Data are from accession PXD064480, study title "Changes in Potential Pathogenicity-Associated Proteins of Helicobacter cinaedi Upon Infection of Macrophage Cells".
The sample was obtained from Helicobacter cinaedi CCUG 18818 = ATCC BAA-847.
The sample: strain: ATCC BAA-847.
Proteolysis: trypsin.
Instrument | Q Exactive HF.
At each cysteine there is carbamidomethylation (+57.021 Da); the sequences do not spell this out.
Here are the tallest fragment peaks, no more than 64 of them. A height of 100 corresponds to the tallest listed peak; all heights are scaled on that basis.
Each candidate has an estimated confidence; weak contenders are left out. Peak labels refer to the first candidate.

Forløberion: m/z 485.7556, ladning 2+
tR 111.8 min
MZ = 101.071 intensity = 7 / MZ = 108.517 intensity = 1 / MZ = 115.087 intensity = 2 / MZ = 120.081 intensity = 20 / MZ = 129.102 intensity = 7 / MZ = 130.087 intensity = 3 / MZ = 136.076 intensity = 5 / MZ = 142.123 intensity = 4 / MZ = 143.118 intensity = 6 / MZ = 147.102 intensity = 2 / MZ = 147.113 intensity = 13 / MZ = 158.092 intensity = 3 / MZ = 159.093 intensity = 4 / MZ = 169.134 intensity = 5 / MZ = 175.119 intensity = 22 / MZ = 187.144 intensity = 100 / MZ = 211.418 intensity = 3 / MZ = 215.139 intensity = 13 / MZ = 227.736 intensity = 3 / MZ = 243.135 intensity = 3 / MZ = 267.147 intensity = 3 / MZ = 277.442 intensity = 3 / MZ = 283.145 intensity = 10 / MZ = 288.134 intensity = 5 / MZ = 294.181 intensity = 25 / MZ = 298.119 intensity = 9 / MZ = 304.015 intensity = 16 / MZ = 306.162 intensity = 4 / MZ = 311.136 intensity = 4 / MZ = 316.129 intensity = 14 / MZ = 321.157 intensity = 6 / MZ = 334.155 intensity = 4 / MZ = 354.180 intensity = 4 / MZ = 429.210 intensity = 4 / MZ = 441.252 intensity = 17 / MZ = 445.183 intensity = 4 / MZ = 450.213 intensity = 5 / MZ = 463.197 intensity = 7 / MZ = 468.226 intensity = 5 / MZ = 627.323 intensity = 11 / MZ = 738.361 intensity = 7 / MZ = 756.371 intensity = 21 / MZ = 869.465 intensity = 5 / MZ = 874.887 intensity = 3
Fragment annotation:
147.113  y1 +K
294.181  y2 +F
441.252  y3 +F
627.323  y4 +W
756.371  y5 +E
869.465  y6 +L
215.139  b2 +TL
129.102  y1-H2O
130.087  y1-NH3
738.361  y5-H2O
187.144  a2
243.135  LE internal
288.134  EW-CO internal
298.119  EW-H2O internal
306.162  WF-CO internal
316.129  EW internal
334.155  WF internal
429.210  LEW internal
463.197  EWF internal
120.081  Imm-F
159.093  Imm-W
Hits: {"TLEWFFK": "secure, 99%"}
Elemental formula: C50H67N9O11 | Intensity explained: 70% | From protein: YhcH/YjgK/YiaL family protein (HCBAA847_0991, A0AAI8MMA6) | Location: 9-15 | Observed mass: 969.497 Da | Residues whose order the peaks leave open: none